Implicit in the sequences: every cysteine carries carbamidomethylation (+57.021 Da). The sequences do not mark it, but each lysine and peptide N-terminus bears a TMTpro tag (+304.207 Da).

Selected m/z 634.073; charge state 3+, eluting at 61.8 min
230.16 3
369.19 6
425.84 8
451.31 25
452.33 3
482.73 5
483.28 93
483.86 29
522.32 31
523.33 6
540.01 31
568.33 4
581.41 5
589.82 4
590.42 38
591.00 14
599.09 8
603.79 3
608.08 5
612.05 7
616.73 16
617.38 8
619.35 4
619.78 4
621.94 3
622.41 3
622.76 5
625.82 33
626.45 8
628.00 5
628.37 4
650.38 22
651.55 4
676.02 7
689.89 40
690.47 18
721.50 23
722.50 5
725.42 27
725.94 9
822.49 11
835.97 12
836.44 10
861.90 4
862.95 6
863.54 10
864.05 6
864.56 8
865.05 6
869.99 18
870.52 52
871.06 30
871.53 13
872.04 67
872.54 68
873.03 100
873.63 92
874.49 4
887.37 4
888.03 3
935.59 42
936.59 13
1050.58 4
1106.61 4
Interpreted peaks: 451.31 is y(1) +K; 522.32 is y(2) +A; 650.38 is y(3) +Q; 721.50 is y(4) +A; 822.49 is y(5) +T; 935.59 is y(6) +L; 1050.58 is y(7) +D; 425.84 is b(2)^2+ +KL; 483.28 is b(3)^2+ +D; 540.01 is b(4)^2+ +L; 590.42 is b(5)^2+ +T; 625.82 is b(6)^2+ +A; 689.89 is b(7)^2+ +Q; 725.42 is b(8)^2+ +A; 581.41 is b(5)-18^2+; 452.33 is y(1) isotope; 523.33 is y(2) isotope; 651.55 is y(3) isotope; 722.50 is y(4) isotope; 936.59 is y(6) isotope
Candidate: KLDLTAQAK 99%
Mods: only the fixed ones
Elemental formula: C67[13C]21H153N15[15N]6O23
Theoretical neutral mass: 1899.1975 Da
Cleavages seen: 7 of 8
Organism: Streptomyces formicae
Order not fixed by the main ion series: K1-L2

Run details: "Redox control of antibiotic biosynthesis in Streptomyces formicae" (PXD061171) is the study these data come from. Sampled organism(s): Streptomyces formicae. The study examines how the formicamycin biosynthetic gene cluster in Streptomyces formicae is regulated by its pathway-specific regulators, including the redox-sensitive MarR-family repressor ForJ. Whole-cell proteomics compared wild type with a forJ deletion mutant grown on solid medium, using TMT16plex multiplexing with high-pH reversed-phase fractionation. The sample: material: whole-cell biomass; medium: SFM agar; time: 5 days growth. Protease: trypsin. The mass spectrometer used was Orbitrap Eclipse, with CID as the fragmentation method. Fragment masses are of low resolution, good to about 0.5 m/z.